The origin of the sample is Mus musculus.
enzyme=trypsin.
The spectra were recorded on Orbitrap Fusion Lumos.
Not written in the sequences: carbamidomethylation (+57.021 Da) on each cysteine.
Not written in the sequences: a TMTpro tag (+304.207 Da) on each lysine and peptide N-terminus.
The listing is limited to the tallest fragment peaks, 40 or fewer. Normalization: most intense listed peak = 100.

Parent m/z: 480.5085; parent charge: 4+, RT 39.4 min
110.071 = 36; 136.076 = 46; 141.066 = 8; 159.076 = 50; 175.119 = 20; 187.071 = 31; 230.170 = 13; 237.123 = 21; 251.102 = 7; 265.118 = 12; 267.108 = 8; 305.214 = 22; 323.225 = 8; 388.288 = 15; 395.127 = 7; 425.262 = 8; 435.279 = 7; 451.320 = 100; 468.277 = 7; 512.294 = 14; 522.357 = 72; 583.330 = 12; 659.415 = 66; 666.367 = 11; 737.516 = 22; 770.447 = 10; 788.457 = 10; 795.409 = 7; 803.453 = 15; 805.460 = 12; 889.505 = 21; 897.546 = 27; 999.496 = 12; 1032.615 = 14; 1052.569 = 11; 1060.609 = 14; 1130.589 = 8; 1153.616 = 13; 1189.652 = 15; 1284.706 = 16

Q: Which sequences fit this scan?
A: KCYEM(ox)ASHLR
Estimated probability: 99%

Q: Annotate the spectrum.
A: 136.076 immonium Y, 110.071 immonium H, 897.546 b2, 305.214 cleaved tag, 737.516 b1, 175.119 y1, 1189.652 b4, 512.294 y4, 1060.609 b3, 1032.615 a3, 583.330 y5, 666.367 y6-CH4SO, 425.262 y3, 795.409 y7-CH4SO

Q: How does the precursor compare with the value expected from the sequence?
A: The calculated m/z is 480.5085, so the error is -0.1 ppm.

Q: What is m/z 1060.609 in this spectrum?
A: The signal at m/z 1060.609 is annotated b3: the first 3 residues (KCY), charge 1+.

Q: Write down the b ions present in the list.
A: b1, b2, b3 and b4.